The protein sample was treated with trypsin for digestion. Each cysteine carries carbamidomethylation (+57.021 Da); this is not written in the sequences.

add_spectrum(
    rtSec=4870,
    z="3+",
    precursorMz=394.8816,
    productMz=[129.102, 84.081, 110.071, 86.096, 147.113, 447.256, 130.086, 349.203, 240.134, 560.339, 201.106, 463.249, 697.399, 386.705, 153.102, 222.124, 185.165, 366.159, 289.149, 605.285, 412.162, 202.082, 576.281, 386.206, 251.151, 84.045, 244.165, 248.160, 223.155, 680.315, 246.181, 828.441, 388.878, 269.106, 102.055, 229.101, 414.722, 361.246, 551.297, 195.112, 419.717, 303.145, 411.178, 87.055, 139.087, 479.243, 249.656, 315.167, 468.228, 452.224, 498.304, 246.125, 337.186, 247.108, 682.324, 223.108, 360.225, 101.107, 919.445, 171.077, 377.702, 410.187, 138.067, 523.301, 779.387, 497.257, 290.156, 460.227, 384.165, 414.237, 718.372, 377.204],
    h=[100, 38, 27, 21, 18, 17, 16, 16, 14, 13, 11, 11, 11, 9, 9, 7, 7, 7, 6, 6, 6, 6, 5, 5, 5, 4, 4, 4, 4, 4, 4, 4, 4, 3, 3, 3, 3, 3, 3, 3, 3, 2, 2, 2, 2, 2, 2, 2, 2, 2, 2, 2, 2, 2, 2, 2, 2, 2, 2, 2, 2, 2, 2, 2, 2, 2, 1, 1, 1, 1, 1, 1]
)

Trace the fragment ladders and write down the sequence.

With m/z 394.8816 and charge 3+, the precursor has a neutral mass of 1181.623 Da.

y series, C-terminal residue first, counted from water plus a proton (19.018):
y1 147.113: +128.095 = K
y2 246.181: +99.068 = V
y3 360.225: +114.044 = N
y4 447.256: +87.031 = S
y5 560.339: +113.083 = L/I
y6 697.399: +137.060 = H
y7 828.441: +131.042 = M
Mass difference, last y ion to MH+: 354.19 = an open gap

The steps fix (354.19 Da)MHLSNVK, where a mass stands for residues that they leave open. Leu and Ile weigh the same, so both are written L.

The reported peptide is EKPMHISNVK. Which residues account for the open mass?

EKP weighs 354.190, for the gap of 354.19.
Calculated mass 1181.623 Da; observed 1181.623 Da.

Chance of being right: 99%
Ion assignments: y1 = 147.113; y2 = 246.181; y3 = 360.225; y4 = 447.256; y5 = 560.339; y6 = 697.399; y6^2+ = 349.203; y7 = 828.441; y7^2+ = 414.722; y8^2+ = 463.249; y1-18 = 129.102; y1-17 = 130.086; b2-18 = 240.134; b3-18 = 337.186; b4-18 = 468.228; b5-18 = 605.285; b5-18^2+ = 303.145; b6-18 = 718.372; b8-18 = 919.445; b8-18^2+ = 460.227; a1 = 102.055; parent-18^3+ = 388.878; int. ISN = 315.167; int. PMH = 366.159; int. ISNV = 414.237; int. HISN = 452.224; int. PMHI = 479.243; int. PMHISN = 680.315; immonium E-18 = 84.045; immonium K-17 = 84.081; immonium L/I = 86.096; immonium N = 87.055; immonium K = 101.107; immonium H = 110.071